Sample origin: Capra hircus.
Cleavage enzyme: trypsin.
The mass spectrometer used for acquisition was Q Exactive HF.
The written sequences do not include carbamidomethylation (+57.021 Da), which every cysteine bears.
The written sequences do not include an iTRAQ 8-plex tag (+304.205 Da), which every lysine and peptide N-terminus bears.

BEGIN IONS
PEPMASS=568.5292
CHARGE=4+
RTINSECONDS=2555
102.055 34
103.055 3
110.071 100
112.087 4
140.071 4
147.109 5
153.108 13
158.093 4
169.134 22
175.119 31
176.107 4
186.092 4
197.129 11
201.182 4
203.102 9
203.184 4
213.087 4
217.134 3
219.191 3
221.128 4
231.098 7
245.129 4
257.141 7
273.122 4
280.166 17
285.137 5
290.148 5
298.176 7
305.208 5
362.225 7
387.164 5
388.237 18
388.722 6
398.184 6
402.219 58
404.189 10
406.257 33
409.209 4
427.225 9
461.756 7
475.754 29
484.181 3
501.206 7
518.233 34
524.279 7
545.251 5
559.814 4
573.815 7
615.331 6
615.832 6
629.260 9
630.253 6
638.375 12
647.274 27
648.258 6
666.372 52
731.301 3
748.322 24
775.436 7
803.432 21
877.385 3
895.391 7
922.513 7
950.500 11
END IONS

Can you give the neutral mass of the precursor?
Neutral mass: 2270.088 Da; formula: (m/z − 1.00728) × 4.

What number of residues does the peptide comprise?
Length: 16 residues.

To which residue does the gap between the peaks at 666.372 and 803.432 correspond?
Between the peaks lies a gap of 137.060, matching histidine (H), for which the residue mass is 137.059.

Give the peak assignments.
| m/z | ion |
|---|---|
| 102.06 | imm. E |
| 110.07 | imm. H |
| 112.09 | imm. R-NH3 |
| 158.09 | y1-NH3 |
| 169.13 | internal PV-CO |
| 175.12 | y1 |
| 197.13 | internal PV |
| 203.10 | internal TE-CO |
| 213.09 | internal TE-H2O |
| 217.13 | internal FP-CO |
| 231.10 | internal TE |
| 245.13 | internal FP |
| 273.12 | y2-NH3 |
| 280.17 | internal PVT-H2O |
| 290.15 | y2 |
| 298.18 | internal PVT |
| 387.16 | y3-NH3 |
| 398.18 | internal PYH |
| 402.22 | b4++ |
| 404.19 | y3 |
| 406.26 | b1 |
| 475.75 | b5++ |
| 501.21 | y4-NH3 |
| 518.23 | y4 |
| 524.28 | b6++ |
| 545.25 | internal PYHF |
| 573.82 | b7++ |
| 615.33 | b8-H2O++ |
| 615.83 | b8-H2O++ 13C |
| 629.26 | y5-H2O |
| 630.25 | y5-NH3 |
| 638.38 | a3 |
| 647.27 | y5 |
| 666.37 | b3 |
| 731.30 | y6-NH3 |
| 748.32 | y6 |
| 775.44 | a4 |
| 803.43 | b4 |
| 877.39 | y7-H2O |
| 895.39 | y7 |
| 922.51 | a5 |
| 950.50 | b5 |

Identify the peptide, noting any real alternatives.
1. TPYHFPVTEFTENNDR [99%]

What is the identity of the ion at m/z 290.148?
The ion at m/z 290.148 is y2, corresponding to the last 2 residues (DR), charge 1+.

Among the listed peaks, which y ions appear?
y1, y2, y3, y4, y5, y6 and y7.